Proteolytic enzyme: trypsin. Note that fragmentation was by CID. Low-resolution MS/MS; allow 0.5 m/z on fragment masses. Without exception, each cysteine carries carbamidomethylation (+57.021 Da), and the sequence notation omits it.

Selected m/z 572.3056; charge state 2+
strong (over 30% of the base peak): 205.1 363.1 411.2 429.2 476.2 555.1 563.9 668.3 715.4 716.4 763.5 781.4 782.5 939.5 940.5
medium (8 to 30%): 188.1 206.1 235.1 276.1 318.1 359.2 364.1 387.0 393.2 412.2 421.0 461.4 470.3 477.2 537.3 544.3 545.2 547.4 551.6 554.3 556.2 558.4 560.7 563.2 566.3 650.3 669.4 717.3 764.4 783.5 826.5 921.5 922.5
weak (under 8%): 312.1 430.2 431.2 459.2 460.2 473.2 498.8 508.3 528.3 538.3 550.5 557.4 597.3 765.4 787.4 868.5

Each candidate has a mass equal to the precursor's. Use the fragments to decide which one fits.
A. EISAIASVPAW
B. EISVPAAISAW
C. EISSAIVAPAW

Option B. Compare the matched b and y ions: 4 for A, 12 for B and 4 for C.

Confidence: 99%
Identified fragments:
781.4 b8
715.4 y7
363.1 y3
476.2 y4
782.5 b8 isotope
716.4 y7 isotope
668.3 b7
205.1 y1
411.2 b4-H2O
939.5 b10
429.2 b4
364.1 y3 isotope
669.4 b7 isotope
921.5 b10-H2O
188.1 y1-NH3
477.2 y4 isotope
563.2 precursor-H2O 2+
650.3 b7-H2O
412.2 b4-H2O isotope
276.1 y2
547.4 y5
459.2 y4-NH3
868.5 b9
597.3 b6
508.3 b5-H2O
430.2 b4 isotope
312.1 b3-H2O